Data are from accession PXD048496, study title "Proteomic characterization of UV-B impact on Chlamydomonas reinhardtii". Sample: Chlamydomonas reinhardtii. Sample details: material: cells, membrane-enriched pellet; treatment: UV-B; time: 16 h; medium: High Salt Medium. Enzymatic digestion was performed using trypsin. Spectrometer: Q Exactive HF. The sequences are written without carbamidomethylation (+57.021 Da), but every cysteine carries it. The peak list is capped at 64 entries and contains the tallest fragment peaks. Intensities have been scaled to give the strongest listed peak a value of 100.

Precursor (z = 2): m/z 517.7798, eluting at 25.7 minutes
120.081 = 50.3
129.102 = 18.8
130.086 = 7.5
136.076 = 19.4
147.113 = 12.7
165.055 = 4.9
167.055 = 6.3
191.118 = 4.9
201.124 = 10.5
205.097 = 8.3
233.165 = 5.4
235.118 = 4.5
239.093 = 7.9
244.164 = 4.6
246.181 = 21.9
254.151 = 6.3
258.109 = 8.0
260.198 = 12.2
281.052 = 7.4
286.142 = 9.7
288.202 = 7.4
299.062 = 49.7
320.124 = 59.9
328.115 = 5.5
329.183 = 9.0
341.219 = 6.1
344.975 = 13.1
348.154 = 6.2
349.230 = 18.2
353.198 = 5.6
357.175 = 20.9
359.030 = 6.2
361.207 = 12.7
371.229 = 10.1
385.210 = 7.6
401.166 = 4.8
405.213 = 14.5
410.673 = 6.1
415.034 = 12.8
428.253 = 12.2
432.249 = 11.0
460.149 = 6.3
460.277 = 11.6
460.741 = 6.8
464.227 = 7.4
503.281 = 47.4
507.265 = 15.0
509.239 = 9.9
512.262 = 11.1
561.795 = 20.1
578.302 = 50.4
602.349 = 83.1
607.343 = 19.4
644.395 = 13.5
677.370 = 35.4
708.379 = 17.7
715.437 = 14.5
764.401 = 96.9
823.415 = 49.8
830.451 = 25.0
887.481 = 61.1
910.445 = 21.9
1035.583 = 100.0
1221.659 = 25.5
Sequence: FGDIVAADVK [0.99]
Elemental formula: C47H75N11O15
Calculated mass: 1033.5444 Da
Error: +0.6 ppm
Matched intensity: 38%
Bonds covered: 9 of 9
Measured neutral mass: 1033.545 Da
Residues whose order the peaks leave open: none
Ion assignments: [(602.349, "y6"), (887.481, "y9"), (320.124, "b3"), (120.081, "immonium F"), (503.281, "y5"), (830.451, "y8"), (246.181, "y2"), (357.175, "int VAAD"), (129.102, "y1-H2O"), (715.437, "y7"), (361.207, "y3"), (147.113, "y1"), (432.249, "y4"), (286.142, "int GDI"), (205.097, "b2"), (258.109, "int AAD"), (385.210, "int GDIV"), (130.086, "y1-NH3")]